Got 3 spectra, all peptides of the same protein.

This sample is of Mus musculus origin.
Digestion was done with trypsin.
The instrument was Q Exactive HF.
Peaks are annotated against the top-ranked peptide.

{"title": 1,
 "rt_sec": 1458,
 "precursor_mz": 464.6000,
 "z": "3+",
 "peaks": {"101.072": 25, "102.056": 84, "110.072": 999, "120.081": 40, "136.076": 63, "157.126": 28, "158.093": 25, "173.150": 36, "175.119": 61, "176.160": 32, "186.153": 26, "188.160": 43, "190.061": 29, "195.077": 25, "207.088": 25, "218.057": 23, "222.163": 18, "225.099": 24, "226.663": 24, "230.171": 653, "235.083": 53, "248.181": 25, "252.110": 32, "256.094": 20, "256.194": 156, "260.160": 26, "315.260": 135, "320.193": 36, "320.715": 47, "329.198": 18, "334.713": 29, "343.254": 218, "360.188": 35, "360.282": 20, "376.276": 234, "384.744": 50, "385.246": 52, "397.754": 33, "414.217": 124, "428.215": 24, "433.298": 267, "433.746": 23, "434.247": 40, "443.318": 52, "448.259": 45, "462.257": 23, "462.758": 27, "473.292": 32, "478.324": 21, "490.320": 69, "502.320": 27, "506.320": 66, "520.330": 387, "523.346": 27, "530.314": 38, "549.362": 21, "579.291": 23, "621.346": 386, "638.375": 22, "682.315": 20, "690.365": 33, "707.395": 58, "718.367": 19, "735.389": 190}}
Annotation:
- y1, 376.276
- y2, 433.298
- y3, 520.330
- y4^2, 329.198
- b1, 343.254
- b2, 506.320
- b3, 621.346
- b4, 735.389
- y3-18, 502.320
- y4-18^2, 320.193
- b4-17, 718.367
- b5-17^2, 428.215
- a1, 315.260
- a2, 478.324
- a4, 707.395
- int. HS-18, 207.088
- int. HS, 225.099
- int. NH, 252.110
- imm(H), 110.072
- imm(Y), 136.076
- tag ion, 230.171
Rank 1: [+229.1629]-LYDNHSGK[+229.1629]
Chance of being right: 90%
Other contenders: -

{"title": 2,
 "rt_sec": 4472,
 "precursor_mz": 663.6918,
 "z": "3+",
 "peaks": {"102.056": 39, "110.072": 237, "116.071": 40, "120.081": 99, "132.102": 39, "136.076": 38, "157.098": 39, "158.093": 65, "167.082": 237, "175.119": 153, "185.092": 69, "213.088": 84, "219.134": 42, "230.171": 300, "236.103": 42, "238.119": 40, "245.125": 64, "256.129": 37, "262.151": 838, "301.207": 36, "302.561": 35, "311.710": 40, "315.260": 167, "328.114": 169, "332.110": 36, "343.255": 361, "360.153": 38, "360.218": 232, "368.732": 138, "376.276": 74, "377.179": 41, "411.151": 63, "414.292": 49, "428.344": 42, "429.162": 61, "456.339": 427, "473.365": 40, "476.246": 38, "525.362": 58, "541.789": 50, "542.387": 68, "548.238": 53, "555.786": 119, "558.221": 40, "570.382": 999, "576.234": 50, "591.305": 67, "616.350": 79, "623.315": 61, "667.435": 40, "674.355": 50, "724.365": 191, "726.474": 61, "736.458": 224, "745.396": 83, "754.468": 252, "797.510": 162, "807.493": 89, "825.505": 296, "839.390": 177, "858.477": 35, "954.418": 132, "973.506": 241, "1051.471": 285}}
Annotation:
- y1, 175.119
- y2, 262.151
- y3, 377.179
- y4, 476.246
- y5, 623.315
- y6, 724.365
- y7, 839.390
- y8, 954.418
- y9, 1051.471
- b1, 343.255
- b2, 456.339
- b3, 570.382
- b4, 667.435
- b5, 754.468
- b6, 825.505
- y1-17, 158.093
- y2-17, 245.125
- y3-17, 360.153
- b5-18, 736.458
- b6-18, 807.493
- a1, 315.260
- a2, 428.344
- a3, 542.387
- a5, 726.474
- a6, 797.510
- int. PS-28, 157.098
- int. PS-18, 167.082
- int. PS, 185.092
- int. PD, 213.088
- int. PSA-18, 238.119
- int. PSA, 256.129
- int. PDD, 328.114
- int. DDT, 332.110
- int. PDDT, 429.162
- int. PDDTF, 576.234
- imm(F), 120.081
- tag ion, 230.171
Rank 1: [+229.1629]-ILNPSAIPDDTFVDSR
Chance of being right: 99%
Other contenders: -

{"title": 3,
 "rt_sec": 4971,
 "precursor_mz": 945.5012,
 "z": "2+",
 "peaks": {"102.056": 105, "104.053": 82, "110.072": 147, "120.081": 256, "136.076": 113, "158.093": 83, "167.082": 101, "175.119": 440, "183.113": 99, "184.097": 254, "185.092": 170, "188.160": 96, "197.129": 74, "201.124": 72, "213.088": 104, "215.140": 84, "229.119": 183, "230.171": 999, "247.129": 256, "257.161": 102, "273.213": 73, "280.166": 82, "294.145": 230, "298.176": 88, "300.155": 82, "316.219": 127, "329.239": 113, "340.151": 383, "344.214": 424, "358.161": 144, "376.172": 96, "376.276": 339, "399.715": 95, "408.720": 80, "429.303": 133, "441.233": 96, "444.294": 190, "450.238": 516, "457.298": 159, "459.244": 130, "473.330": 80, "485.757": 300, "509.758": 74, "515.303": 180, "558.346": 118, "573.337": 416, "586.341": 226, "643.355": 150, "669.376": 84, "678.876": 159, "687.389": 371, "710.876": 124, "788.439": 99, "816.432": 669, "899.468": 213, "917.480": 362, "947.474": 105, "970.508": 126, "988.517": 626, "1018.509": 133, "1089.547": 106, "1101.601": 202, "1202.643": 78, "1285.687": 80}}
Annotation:
- y1, 175.119
- y4, 444.294
- y5, 573.337
- b1, 344.214
- b2, 457.298
- b3, 558.346
- b4, 687.389
- b5, 816.432
- b6, 947.474
- b7, 1018.509
- b8, 1089.547
- b9, 1202.643
- y1-17, 158.093
- y2-17, 257.161
- b4-18, 669.376
- a1, 316.219
- a2, 429.303
- a5, 788.439
- int. ALD, 300.155
- int. LDE-18, 340.151
- int. LDE, 358.161
- imm(E), 102.056
- imm(M), 104.053
- tag ion, 230.171
Rank 1: [+229.1629]-NLTEEMAALDEAVVR
Chance of being right: 99%
Other contenders: -

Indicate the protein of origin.
Myosin-7B (Myh7b, A2AQP0).